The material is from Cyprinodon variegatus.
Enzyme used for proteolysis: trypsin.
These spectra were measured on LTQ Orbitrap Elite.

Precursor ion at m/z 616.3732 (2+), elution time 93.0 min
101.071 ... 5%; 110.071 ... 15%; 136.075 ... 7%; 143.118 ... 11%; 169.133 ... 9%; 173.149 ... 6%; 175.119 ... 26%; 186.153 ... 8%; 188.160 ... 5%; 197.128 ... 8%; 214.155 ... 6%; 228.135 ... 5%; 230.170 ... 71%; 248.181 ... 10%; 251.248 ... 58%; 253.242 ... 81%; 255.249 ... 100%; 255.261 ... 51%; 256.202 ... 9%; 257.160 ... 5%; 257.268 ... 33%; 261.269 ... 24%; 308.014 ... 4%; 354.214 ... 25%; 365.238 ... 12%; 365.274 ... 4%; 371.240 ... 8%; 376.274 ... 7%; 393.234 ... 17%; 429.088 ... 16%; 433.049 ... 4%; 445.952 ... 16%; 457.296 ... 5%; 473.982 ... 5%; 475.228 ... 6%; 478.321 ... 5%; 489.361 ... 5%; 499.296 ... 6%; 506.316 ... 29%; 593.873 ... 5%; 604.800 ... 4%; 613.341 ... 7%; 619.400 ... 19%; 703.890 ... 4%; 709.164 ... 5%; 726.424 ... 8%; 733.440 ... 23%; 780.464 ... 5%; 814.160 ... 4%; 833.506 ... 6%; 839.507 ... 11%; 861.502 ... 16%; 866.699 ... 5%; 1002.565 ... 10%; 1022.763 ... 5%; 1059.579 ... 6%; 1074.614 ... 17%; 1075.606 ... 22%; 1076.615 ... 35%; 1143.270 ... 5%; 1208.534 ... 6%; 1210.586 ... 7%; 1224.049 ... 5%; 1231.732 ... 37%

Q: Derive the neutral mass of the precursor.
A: 1230.732 Da, the result of (m/z minus 1.00728) times 2.

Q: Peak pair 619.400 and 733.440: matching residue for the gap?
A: Peak-to-peak difference 114.040; matches asparagine (N), residue mass 114.043.

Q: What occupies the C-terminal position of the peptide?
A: Arginine (R).

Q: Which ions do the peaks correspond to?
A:
- 175.12: y1 +R
- 371.24: y3 +PV
- 499.30: y4 +Q
- 613.34: y5 +N
- 726.42: y6 +L
- 839.51: y7 +L
- 393.23: b1 +[TMT6plex]-Y
- 506.32: b2 +L
- 619.40: b3 +L
- 733.44: b4 +N
- 861.50: b5 +Q
- 257.16: y2-NH3
- 354.21: y3-NH3
- 365.24: a1
- 478.32: a2
- 833.51: a5
- 1231.73: precursor
- 101.07: Q immonium
- 136.08: Y immonium
- 230.17: whole tag

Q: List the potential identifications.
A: [TMT6plex]-YLLNQPVR (prob. 99%)